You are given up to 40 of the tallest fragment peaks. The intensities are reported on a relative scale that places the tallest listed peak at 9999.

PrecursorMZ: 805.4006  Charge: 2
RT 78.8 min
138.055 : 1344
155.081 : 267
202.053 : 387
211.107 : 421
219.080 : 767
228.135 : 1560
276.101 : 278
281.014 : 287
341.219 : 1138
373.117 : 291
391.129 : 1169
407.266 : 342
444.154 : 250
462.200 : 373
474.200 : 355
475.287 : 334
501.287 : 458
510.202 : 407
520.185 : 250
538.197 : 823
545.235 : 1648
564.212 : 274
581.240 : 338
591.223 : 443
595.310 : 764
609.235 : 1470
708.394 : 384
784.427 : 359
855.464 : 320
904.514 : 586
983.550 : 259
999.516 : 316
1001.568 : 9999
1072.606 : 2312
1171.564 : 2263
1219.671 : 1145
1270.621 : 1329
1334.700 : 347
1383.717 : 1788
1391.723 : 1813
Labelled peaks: 1001.568 y9 | 1072.606 y10 | 1391.723 y13 | 545.235 b6-CH4SO | 609.235 b6 | 391.129 b4 | 1219.671 y11 | 538.197 b5 | 219.080 b2 | 595.310 y5 | 904.514 y8 | 501.287 y9++ | 591.223 b6-H2O | 510.202 a5 | 708.394 y6 | 474.200 b5-CH4SO | 1334.700 y12 | 407.266 internal PPVI | 581.240 a6 | 373.117 b4-H2O | 276.101 b3 | 155.081 b2-CH4SO | 983.550 y9-H2O | 520.185 b5-H2O
Proposed sequence: AM(ox)GDFAPPVIFTEAK [99%]
Modified residues: oxidation on M2
Calculated monoisotopic mass: 1608.7858 Da
Precursor mass error: +0.5 ppm
Bonds covered: 8 of 14
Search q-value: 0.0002
Protein match: Pyruvic-ferredoxin oxidoreductase, alpha subunit (porA, A0A916P4A3)
Residues the ladder does not order: A1-M2, P8-V9, F11-K15
Likely also present: VQLVGDDFYVTNIK [z=2] - 228.135 b2 | 341.219 b3 | 475.287 y4 | 999.516 y8 | 1171.564 y10 | 1383.717 y12

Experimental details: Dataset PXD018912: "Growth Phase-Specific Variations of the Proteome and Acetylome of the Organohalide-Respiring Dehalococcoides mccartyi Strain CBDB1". Sampled organism(s): Dehalococcoides mccartyi CBDB1. Urea lysis with freeze/thaw and sonication, DTT/IAA, trypsin digestion, C18 desalting; acetyl-lysine peptides enriched with PTMScan antibody beads; nanoLC C18 100 min gradient, Orbitrap Fusion or Q Exactive HF, HCD data-dependent acquisition. Recorded for this sample: strain: CBDB1; material: cells; medium: carbonate-buffered synthetic medium with acetate, hydrogen and 1,2,3-trichlorobenzene. For digestion, trypsin was used.